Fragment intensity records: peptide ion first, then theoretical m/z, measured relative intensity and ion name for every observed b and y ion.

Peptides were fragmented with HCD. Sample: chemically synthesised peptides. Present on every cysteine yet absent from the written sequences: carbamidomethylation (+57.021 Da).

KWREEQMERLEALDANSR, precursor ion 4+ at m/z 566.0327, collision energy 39
158.094:18% [b2^2]
175.119:100% [y1]
262.151:13% [y2]
376.194:22% [y3]
447.231:67% [y4]
562.258:52% [y5]
572.807:10% [y10^2]
637.309:16% [b9^2]
637.328:16% [y11^2]
649.650:10% [y16^3]
675.342:17% [y6]
702.849:14% [y12^2]
711.676:80% [y17^3]
746.379:13% [y7]
758.372:35% [b11^2]
766.878:8% [y13^2]
793.891:13% [b12^2]
850.433:8% [b13^2]
907.946:10% [b14^2]

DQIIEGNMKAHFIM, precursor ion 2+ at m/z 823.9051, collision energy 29
150.058:2% [y1]
244.093:100% [b2]
263.142:5% [y2]
357.177:61% [b3]
410.211:2% [y3]
470.261:14% [b4]
515.255:1% [b9^2]
524.757:1% [y9^2]
547.270:6% [y4]
589.278:2% [y10^2]
599.304:4% [b5]
618.307:5% [y5]
619.303:30% [b11^2]
645.820:10% [y11^2]
656.325:2% [b6]
692.838:35% [b12^2]
702.362:8% [y12^2]
746.402:5% [y6]
749.380:17% [b13^2]
766.392:23% [y13^2]
877.442:3% [y7]
901.408:3% [b8]
991.485:3% [y8]
1029.503:3% [b9]
1048.507:21% [y9]
1100.541:5% [b10]
1177.549:25% [y10]
1237.599:6% [b11]
1290.633:17% [y11]
1403.717:3% [y12]

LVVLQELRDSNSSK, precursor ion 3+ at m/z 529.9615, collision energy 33
147.113:8% [y1]
213.160:41% [b2]
234.145:8% [y2]
312.228:4% [b3]
321.177:4% [y3]
397.194:1% [y7^2]
425.312:1% [b4]
435.220:1% [y4]
453.736:3% [y8^2]
518.257:3% [y9^2]
522.252:5% [y5]
582.286:22% [y10^2]
637.279:2% [y6]
638.828:42% [y11^2]
682.413:1% [b6]
688.362:100% [y12^2]
721.386:1% [b13^2]
737.897:14% [y13^2]
793.380:2% [y7]
906.464:3% [y8]
1035.506:4% [y9]
1163.565:4% [y10]
1276.649:1% [y11]

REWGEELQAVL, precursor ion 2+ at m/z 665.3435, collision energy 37
132.102:5% [y1]
231.170:10% [y2]
286.151:5% [b2]
302.207:1% [y3]
329.651:2% [b5^2]
394.172:6% [b6^2]
450.714:6% [b7^2]
472.230:5% [b3]
514.743:2% [b8^2]
529.252:5% [b4]
550.262:7% [b9^2]
658.294:23% [b5]
787.337:100% [b6]
900.421:44% [b7]
1028.480:33% [b8]
1099.517:37% [b9]
1198.585:2% [b10]

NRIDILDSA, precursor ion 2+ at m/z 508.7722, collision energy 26
177.087:52% [y2]
250.135:1% [b4^2]
271.151:5% [b2]
292.114:12% [y3]
306.677:2% [b5^2]
363.219:6% [b6^2]
384.235:4% [b3]
405.198:2% [y4]
420.732:8% [b7^2]
464.248:7% [b8^2]
499.262:27% [b4]
612.346:87% [b5]
725.430:74% [b6]
840.457:100% [b7]
927.489:10% [b8]

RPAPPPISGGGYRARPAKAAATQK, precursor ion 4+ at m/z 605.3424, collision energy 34
147.113:70% [y1]
211.629:28% [b4^2]
260.156:47% [b5^2]
308.682:18% [b6^2]
325.198:45% [b3]
376.219:6% [y3]
422.251:18% [b4]
511.951:6% [b15^3]
518.293:12% [y5]
610.680:6% [b18^3]
634.359:6% [b19^3]
658.038:13% [b20^3]
681.717:33% [b21^3]
698.724:17% [y21^3]
715.399:58% [b22^3]
758.086:100% [b23^3]
845.461:16% [y17^2]
950.529:13% [y19^2]
999.056:11% [y20^2]

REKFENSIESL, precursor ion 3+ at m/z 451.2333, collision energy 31
132.102:100% [y1]
219.134:67% [y2]
286.151:13% [b2]
402.704:14% [b6^2]
414.246:7% [b3]
446.220:16% [b7^2]
690.357:14% [b5]
804.400:17% [b6]
891.432:19% [b7]

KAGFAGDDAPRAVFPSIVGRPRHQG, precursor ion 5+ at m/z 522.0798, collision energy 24
200.139:2% [b2]
302.839:1% [y8^3]
340.533:3% [y9^3]
362.849:1% [b11^3]
381.674:3% [b8^2]
386.528:4% [b12^3]
401.895:70% [y11^3]
404.220:14% [y7^2]
404.229:14% [b4]
417.193:2% [b9^2]
419.551:1% [b13^3]
450.918:7% [y12^3]
453.754:33% [y8^2]
475.266:6% [b5]
497.258:1% [y4]
500.925:1% [b15^3]
510.297:33% [y9^2]
529.935:3% [b16^3]
532.288:3% [b6]
553.812:49% [y10^2]
579.289:14% [b12^2]
592.004:14% [y16^3]
602.339:100% [y11^2]
615.683:4% [y17^3]
619.660:4% [b19^3]
628.823:80% [b13^2]
647.315:4% [b7]
654.026:9% [y18^3]
675.873:4% [y12^2]
692.368:6% [y19^3]
702.357:71% [b14^2]
711.375:12% [y20^3]
735.054:2% [y21^3]
750.412:3% [y6]
762.342:7% [b8]
794.399:10% [b16^2]

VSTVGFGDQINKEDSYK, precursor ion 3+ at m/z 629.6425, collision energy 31
147.113:11% [y1]
187.108:13% [b2]
199.108:1% [y3^2]
288.155:3% [b3]
310.176:4% [y2]
397.208:9% [y3]
442.211:2% [y7^2]
512.235:5% [y4]
562.783:5% [y9^2]
620.296:6% [y10^2]
641.278:6% [y5]
648.807:18% [y11^2]
722.341:19% [y12^2]
750.852:100% [y13^2]
769.373:4% [y6]
789.376:1% [b15^2]
800.386:27% [y14^2]
850.910:22% [y15^2]
883.416:9% [y7]
894.426:22% [y16^2]
996.500:5% [y8]
1124.558:2% [y9]
1239.585:2% [y10]
1296.607:6% [y11]
1500.697:3% [y13]